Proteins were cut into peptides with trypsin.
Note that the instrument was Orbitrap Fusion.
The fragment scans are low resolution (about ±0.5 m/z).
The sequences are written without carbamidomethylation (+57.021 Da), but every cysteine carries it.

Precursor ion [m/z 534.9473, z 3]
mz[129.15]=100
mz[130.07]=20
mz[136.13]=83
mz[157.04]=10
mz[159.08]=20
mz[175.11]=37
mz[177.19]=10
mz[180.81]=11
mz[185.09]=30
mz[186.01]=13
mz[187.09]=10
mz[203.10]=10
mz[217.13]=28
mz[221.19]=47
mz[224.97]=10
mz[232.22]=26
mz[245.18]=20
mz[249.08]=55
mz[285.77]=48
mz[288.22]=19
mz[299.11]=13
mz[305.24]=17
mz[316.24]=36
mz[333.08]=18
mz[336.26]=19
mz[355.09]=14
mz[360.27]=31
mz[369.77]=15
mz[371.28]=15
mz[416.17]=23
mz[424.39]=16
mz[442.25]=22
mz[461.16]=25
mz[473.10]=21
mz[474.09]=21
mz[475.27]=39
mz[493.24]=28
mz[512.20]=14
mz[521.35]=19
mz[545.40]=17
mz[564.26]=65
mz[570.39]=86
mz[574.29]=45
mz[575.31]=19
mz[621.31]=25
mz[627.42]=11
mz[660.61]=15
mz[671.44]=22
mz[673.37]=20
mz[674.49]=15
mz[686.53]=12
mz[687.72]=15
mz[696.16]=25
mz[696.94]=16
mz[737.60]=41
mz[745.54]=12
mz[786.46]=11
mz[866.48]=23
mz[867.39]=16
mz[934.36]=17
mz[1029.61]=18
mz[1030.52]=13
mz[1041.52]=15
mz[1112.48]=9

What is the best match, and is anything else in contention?
LKGAGFYEYVDGKR
Posterior probability: 99%
Also possible: none close

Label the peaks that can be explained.
175.11 is y1 +R, 360.27 is y3 +GK, 180.81 is y3^2, 475.27 is y4 +D, 745.54 is y13^2, 574.29 is y5 or b6, 737.60 is y6 or b7, 866.48 is y7 or b8, 1029.61 is y8 or b9, 136.13 is immonium Y

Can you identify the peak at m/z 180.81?
The ion observed at m/z 180.81 is y3^2. It represents the last 3 residues (GKR), charge 2+.

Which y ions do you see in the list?
y1, y3, y4 and y13.